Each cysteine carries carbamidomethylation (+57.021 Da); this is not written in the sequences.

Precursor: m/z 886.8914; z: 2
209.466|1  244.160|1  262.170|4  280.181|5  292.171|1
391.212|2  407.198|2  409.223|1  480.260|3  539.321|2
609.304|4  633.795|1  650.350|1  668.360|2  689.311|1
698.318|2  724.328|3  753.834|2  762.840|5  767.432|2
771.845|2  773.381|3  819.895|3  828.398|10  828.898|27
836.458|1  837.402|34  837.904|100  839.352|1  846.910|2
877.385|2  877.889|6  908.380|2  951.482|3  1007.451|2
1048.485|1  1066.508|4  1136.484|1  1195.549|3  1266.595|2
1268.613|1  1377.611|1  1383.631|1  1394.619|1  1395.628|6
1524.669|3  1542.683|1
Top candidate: ER[+6.0201]DK[+4.0251]EVS[+79.9663]DDEAEEK[+4.0251] (confidence 0.99)
Modifications: a heavy SILAC label on R2, a SILAC label on K4, phosphorylation on S7 and a SILAC label on K14
Formula: C60[13C]6H100[2H]8N19O35P
Calculated mass: 1771.7696 Da
Precursor mass error: -0.8 ppm
Intensity explained: 66%
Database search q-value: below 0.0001
Neutral mass: 1771.768 Da
Stretches of unproven order: E1-R2, E13-K14
Labelled peaks:
ion	m/z
y2-18	262.170
y2	280.181
b2	292.171
y3-18	391.212
b3	407.198
y3	409.223
y4	480.260
b4	539.321
y5	609.304
b11-98(2+)	633.795
b5-18	650.350
b5	668.360
b12-98(2+)	698.318
y6	724.328
b13-98(2+)	762.840
b6	767.432
y13-98(2+)	773.381
b7-98	836.458
precursor-98(2+)	837.904
y7	839.352
precursor-18(2+)	877.889
y8-98	908.380
b8-98	951.482
y9-98	1007.451
b9-98	1066.508
y10-98	1136.484
b10-98	1195.549
b11-98	1266.595
y11-98	1268.613
y12-98	1383.631
b12-98	1395.628
b13-98	1524.669

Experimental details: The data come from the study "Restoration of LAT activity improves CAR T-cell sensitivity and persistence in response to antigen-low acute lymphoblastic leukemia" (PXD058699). Sample source (organism): Homo sapiens. Proteins were digested with trypsin. Setup: Q Exactive HF-X, HCD.